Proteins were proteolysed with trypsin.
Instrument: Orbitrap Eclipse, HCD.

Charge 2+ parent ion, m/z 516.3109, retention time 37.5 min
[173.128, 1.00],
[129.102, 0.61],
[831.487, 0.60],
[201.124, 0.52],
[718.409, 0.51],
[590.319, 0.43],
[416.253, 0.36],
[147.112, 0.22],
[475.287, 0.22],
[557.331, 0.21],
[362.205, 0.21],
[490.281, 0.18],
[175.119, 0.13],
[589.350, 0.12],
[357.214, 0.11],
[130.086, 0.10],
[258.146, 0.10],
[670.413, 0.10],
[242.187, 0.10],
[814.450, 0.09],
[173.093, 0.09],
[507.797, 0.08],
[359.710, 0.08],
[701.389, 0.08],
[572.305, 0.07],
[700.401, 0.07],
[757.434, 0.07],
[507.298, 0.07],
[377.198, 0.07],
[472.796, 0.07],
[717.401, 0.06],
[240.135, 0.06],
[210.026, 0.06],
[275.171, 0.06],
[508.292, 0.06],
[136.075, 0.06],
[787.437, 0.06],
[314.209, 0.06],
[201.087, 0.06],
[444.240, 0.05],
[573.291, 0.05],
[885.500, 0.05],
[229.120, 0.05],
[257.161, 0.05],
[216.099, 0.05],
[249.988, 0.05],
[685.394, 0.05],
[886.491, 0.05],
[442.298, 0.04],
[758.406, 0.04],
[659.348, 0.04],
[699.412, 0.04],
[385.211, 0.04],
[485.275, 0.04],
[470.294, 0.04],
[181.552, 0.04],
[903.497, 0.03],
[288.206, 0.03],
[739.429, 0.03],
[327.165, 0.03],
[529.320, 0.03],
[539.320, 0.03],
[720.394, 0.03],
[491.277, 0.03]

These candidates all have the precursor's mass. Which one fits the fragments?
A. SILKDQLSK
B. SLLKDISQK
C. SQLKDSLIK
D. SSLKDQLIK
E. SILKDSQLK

B, that is, SLLKDISQK. Tally of matched b and y ions: 14 for A, 17 for B, 6 for C, 5 for D and 13 for E.

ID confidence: high
Ions assigned: y1-H2O (129.10) | y1-NH3 (130.09) | y1 (147.11) | a2 (173.13) | b2 (201.12) | internal-SQ (216.10) | internal-DI (229.12) | internal-LK (242.19) | y2-H2O (257.16) | y2-NH3 (258.15) | y2 (275.17) | b3 (314.21) | internal-LKD (357.21) | y6(2+) (359.71) | y3 (362.21) | y7(2+) (416.25) | b4 (442.30) | internal-LLKD (470.29) | y8(2+) (472.80) | y4 (475.29) | p-H2O(2+) (507.30) | p-NH3(2+) (507.80) | b5-H2O (539.32) | b5 (557.33) | y5-H2O (572.31) | y5-NH3 (573.29) | y5 (590.32) | b6 (670.41) | y6-H2O (700.40) | y6-NH3 (701.39) | y6 (718.41) | b7-H2O (739.43) | b7 (757.43) | y7 (831.49) | b8 (885.50)